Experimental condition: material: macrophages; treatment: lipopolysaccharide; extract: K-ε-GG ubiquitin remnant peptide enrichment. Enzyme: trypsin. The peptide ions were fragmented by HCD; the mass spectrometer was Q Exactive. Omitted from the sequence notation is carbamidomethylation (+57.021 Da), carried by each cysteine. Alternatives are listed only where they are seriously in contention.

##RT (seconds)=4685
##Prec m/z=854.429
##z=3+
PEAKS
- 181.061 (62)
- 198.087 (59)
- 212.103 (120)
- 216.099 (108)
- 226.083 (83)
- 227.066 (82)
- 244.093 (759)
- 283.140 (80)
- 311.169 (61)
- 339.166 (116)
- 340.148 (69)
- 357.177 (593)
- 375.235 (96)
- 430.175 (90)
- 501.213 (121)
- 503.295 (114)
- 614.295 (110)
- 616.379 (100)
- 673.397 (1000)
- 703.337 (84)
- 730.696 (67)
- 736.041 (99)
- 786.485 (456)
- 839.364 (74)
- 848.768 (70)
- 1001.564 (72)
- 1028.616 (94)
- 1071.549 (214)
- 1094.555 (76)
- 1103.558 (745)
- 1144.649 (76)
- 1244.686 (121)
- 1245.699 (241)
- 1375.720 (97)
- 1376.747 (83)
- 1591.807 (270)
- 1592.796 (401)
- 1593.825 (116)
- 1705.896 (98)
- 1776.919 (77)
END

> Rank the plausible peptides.
QDLPNAM(+15.99)AISEMTDK(+114.04)LGLQSLR
Probability: 98%

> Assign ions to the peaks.
212.103: int(PN), 216.099: a(2), 226.083: b(2)-H2O, 227.066: b(2)-NH3, 244.093: b(2), 283.140: int(PNA), 339.166: b(3)-H2O, 340.148: b(3)-NH3, 357.177: b(3), 375.235: y(3), 430.175: int(PNAM(+15.99)), 501.213: int(PNAM(+15.99)A), 503.295: y(4), 614.295: int(PNAM(+15.99)AI), 616.379: y(5), 673.397: y(6), 786.485: y(7), 839.364: b(8)-H2O, 1028.616: y(8), 1094.555: y(19)-NH3^2, 1244.686: y(10), 1375.720: y(11), 1591.807: y(13), 1592.796: y(13) isotope

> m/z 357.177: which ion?
The peak at m/z 357.177 is the ion b(3), which here means the first 3 residues (QDL), charge 1+.

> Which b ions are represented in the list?
b2 and b3.

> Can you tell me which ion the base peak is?
The peak at m/z 673.397 belongs to y(6), i.e. the last 6 residues (GLQSLR), charge 1+.